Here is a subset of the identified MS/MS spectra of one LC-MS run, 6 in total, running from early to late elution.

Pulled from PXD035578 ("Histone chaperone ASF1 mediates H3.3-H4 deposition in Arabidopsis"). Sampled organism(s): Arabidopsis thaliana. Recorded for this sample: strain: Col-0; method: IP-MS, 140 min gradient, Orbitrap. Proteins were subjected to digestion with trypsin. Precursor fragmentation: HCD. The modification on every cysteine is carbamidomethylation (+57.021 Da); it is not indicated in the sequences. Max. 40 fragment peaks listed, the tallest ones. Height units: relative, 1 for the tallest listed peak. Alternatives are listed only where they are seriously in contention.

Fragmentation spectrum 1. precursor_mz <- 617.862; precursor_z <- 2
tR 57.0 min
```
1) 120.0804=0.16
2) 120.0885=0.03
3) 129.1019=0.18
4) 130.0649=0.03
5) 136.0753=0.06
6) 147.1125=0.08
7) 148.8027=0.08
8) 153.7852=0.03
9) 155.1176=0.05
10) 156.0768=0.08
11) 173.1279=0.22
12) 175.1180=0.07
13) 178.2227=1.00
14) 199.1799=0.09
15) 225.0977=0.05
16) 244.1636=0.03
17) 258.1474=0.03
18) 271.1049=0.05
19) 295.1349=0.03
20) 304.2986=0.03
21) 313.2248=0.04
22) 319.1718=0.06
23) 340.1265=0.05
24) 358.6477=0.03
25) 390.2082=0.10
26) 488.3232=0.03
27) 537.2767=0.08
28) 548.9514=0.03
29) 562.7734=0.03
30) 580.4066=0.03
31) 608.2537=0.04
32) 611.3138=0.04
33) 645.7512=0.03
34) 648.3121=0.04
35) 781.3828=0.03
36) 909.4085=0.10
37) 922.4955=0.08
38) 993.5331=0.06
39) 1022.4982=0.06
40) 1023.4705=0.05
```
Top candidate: KLAPTIGIAVDH 85%
PTMs: none
Theoretical neutral mass: 1233.7081 Da
Cleavages seen: 5 of 11
Peak assignments:
156.0768 y1
922.4955 y9
993.5331 y10
271.1049 y2
313.2248 b3
611.3138 y6

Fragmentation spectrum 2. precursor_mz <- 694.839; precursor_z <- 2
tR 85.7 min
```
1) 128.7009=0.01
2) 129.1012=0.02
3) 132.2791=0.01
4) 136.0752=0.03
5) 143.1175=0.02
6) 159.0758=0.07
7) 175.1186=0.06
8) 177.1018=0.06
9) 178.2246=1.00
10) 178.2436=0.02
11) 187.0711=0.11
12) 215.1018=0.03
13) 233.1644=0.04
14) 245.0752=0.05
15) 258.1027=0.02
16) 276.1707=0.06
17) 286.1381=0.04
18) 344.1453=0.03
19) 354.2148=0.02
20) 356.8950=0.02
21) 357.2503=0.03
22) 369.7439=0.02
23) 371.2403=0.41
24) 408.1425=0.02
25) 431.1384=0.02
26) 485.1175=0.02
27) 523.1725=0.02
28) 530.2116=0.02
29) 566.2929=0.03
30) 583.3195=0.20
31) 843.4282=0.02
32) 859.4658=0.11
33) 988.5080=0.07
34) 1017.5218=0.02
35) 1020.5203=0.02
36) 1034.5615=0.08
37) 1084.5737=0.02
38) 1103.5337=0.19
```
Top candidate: DAVDEYIPDPVR 99%
PTMs: none
Theoretical neutral mass: 1387.6620 Da
Cleavages seen: 7 of 11
Peak assignments:
371.2403 y3
583.3195 y5
1103.5337 y9
859.4658 y7
187.0711 b2
988.5080 y8
159.0758 a2
175.1186 y1
245.0752 DE internal
286.1381 b3
136.0752 immonium Y
344.1453 VDE internal
566.2929 y5-NH3
215.1018 VD internal
354.2148 y3-NH3
408.1425 DEY internal
530.2116 b5

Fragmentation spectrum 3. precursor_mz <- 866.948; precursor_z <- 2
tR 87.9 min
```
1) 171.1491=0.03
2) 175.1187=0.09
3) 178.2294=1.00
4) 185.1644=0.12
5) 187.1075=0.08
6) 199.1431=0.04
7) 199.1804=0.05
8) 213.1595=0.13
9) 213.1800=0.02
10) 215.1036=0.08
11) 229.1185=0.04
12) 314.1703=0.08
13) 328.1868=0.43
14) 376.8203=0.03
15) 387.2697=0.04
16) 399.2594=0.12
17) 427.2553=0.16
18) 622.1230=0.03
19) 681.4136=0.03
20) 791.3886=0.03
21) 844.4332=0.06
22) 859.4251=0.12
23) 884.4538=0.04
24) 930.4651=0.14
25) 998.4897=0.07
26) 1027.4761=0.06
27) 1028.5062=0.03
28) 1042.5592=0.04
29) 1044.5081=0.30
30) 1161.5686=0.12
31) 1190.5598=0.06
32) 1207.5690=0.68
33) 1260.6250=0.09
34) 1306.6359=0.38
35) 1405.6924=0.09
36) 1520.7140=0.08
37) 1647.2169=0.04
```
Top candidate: VLDVVYNAS(fo)NNELVR 85%
PTMs: formylation on S9
Theoretical neutral mass: 1731.8792 Da
Cleavages seen: 9 of 14
From protein: Small ribosomal subunit protein eS8z (RPS8A, Q93VG5)
Organism: Arabidopsis thaliana
Peak assignments:
1207.5690 y10
328.1868 b3
1306.6359 y11
1044.5081 y9
427.2553 b4
930.4651 y8
213.1595 b2
859.4251 y7
399.2594 a4
185.1644 a2
175.1187 y1
1405.6924 y12
1520.7140 y13
187.1075 DV-CO internal
215.1036 DV internal
314.1703 DVV internal
1027.4761 y9-NH3
229.1185 LD internal
387.2697 y3
199.1431 VV internal
171.1491 VV-CO internal

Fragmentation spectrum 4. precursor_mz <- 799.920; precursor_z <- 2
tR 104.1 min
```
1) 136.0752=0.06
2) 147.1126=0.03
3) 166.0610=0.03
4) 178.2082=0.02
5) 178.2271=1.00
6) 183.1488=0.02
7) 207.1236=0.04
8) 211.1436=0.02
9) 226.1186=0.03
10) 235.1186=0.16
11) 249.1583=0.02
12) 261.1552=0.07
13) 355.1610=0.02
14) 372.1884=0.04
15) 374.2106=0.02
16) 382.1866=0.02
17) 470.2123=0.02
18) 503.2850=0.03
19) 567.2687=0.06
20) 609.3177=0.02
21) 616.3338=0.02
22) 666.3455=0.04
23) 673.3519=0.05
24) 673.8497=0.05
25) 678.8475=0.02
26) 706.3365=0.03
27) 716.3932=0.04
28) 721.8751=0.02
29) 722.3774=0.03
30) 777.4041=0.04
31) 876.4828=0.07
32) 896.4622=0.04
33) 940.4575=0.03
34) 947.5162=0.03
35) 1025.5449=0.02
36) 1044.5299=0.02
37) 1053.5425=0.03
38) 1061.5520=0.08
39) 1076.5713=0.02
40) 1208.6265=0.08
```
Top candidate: (carb)-IPHFNAPIYLENK 85%
PTMs: carbamylation on the N-terminus
Theoretical neutral mass: 1597.8253 Da
Cleavages seen: 10 of 12
Peak assignments:
1061.5520 y9
1208.6265 y10
876.4828 y7
261.1552 y2
567.2687 PHFNA internal
136.0752 immonium Y
673.8497 y11++ 13C
673.3519 y11++
666.3455 y5
372.1884 y3-H2O
706.3365 b6-NH3
722.3774 y12++ 13C
503.2850 y4
947.5162 y8
147.1126 y1
721.8751 y12++
616.3338 PIYLE internal
382.1866 PHF internal
470.2123 HFNA internal
1044.5299 y9-NH3

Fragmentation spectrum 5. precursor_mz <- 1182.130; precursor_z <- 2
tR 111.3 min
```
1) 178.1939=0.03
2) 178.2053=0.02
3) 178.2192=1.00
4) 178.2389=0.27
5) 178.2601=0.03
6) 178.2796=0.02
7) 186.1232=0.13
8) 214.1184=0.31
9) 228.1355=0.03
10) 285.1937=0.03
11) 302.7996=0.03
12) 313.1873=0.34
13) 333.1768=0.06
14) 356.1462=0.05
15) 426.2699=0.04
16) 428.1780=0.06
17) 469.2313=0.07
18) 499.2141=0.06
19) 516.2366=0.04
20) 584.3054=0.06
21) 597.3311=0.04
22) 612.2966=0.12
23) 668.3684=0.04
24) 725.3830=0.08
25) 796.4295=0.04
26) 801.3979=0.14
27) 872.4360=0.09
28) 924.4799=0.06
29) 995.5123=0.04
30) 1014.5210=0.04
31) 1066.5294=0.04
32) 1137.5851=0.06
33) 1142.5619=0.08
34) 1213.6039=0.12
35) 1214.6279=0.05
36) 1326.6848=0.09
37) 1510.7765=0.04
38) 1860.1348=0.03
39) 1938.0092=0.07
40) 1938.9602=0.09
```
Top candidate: NVVLPTGGDAIIAGAAAAPEEIKAD 90%
PTMs: none
Theoretical neutral mass: 2362.2380 Da
Cleavages seen: 11 of 24
Peak assignments:
313.1873 b3
214.1184 b2
801.3979 y7
186.1232 a2
1213.6039 y13
1326.6848 y14
872.4360 y8
1142.5619 y12
469.2313 PEEI internal
428.1780 PTGGD internal
924.4799 b10
499.2141 PTGGDA internal
333.1768 y3
356.1462 PEE internal
1014.5210 y10
426.2699 b4
285.1937 a3

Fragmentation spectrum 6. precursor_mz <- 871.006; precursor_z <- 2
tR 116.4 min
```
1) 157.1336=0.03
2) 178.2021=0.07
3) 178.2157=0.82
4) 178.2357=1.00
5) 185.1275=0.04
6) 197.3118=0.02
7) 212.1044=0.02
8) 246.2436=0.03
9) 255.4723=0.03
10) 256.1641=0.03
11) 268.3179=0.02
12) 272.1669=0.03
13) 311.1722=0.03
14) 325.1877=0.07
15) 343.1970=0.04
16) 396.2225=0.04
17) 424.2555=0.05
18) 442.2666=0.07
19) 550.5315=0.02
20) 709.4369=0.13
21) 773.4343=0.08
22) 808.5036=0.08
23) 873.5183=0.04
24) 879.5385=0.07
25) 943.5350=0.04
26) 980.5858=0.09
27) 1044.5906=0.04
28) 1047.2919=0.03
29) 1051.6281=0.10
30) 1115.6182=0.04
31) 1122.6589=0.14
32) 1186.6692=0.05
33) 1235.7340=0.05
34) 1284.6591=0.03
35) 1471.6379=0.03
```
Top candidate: AIVSAIAATAVPALVM(ox)AR 90%
PTMs: oxidation on M16
Theoretical neutral mass: 1739.9968 Da
Cleavages seen: 7 of 17
Peak assignments:
1122.6589 y12-CH4SO
709.4369 y7-CH4SO
1051.6281 y11-CH4SO
980.5858 y10-CH4SO
773.4343 y7
808.5036 y8-CH4SO
879.5385 y9-CH4SO
442.2666 b5
424.2555 b5-H2O
1186.6692 y12
943.5350 y9
185.1275 b2
1115.6182 y11
1044.5906 y10
157.1336 a2